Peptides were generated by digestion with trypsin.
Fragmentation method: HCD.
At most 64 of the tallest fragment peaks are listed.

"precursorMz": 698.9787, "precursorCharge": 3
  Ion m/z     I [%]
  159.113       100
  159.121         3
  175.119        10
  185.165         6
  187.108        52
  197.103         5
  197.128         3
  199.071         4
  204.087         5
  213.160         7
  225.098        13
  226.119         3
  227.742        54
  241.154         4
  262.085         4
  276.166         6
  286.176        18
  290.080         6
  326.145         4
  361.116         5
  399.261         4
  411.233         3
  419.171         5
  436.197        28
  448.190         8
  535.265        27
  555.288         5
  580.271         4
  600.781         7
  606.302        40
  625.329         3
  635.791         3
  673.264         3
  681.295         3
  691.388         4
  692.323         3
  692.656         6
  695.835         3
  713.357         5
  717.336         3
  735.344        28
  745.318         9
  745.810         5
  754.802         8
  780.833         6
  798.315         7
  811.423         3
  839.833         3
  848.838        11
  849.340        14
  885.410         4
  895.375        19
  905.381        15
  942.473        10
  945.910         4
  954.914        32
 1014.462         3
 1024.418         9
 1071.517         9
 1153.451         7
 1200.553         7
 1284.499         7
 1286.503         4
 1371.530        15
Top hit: SVVLTSHSMEEC(cam)EAVC(cam)TR (prob. 99%)
Calculated monoisotopic mass: 2093.9180 Da | Matched intensity: 81% | Cleavages seen: 16 of 17 | Precursor neutral mass: 2093.914 Da
Peak identities: 159.113 [a2], 175.119 [y1], 185.165 [internal-VL-CO], 187.108 [b2], 197.103 [internal-SH-CO], 213.160 [internal-VL], 225.098 [internal-SH], 262.085 [internal-C(cam)T], 276.166 [y2], 286.176 [b3], 290.080 [internal-EC(cam)], 326.145 [internal-TSH], 361.116 [internal-C(cam)EA], 399.261 [b4], 419.171 [y3-NH3], 436.197 [y3], 448.190 [y7^2+], 535.265 [y4], 600.781 [b11^2+], 606.302 [y5], 717.336 [y6-H2O], 735.344 [y6], 745.318 [b13^2+], 754.802 [y12^2+], 780.833 [b14^2+], 798.315 [y13^2+], 811.423 [b8], 839.833 [y14-H2O^2+], 848.838 [y14^2+], 849.340 [y14^2+ isotope], 895.375 [y7], 905.381 [y15^2+], 942.473 [b9], 945.910 [y16-H2O^2+], 954.914 [y16^2+], 1024.418 [y8], 1071.517 [b10], 1153.451 [y9], 1200.553 [b11], 1284.499 [y10], 1371.530 [y11]